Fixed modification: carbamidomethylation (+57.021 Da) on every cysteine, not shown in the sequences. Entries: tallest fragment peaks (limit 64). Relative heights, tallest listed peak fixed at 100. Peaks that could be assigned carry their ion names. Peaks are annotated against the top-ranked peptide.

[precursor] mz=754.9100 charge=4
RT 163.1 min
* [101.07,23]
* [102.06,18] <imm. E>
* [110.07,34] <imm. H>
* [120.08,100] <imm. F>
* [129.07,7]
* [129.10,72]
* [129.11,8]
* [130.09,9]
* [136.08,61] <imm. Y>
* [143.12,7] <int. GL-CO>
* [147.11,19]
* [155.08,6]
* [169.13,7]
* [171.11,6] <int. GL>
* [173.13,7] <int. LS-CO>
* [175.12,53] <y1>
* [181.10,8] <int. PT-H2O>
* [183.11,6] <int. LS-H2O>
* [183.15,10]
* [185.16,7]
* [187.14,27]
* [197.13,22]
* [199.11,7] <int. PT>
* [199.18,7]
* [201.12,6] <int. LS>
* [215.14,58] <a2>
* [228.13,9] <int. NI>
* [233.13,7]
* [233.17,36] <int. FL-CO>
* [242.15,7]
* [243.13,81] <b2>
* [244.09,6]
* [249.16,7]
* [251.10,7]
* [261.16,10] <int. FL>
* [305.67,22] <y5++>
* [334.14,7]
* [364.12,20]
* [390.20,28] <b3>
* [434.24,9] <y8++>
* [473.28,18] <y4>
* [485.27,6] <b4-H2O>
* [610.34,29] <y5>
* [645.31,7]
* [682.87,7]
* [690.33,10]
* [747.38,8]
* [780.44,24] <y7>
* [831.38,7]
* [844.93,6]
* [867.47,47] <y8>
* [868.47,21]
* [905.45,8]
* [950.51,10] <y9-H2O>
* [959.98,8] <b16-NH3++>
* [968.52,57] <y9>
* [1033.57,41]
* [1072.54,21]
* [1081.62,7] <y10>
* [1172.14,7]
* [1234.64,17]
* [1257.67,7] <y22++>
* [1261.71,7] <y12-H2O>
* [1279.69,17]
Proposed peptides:
1) LEFLYDKLREQ[Deamidated]TLSPTITSGLHNIAR - 65%
2) LEFLYDKLREQTLSPTITSGLHNIAR picked at isotope +1 - 25%
Source protein: Protein transport protein Sec31A (SEC31A, O94979); Organism: Homo sapiens; Neutral mass: 3015.611 Da

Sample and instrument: The sample originates from Homo sapiens. Recorded for this sample: material: primary fibroblasts; treatment: interleukin 1-beta; extract: cytoplasmic fraction; method: Q Exactive, data-dependent, label-free. The digest was prepared with trypsin. Fragmentation technique: HCD.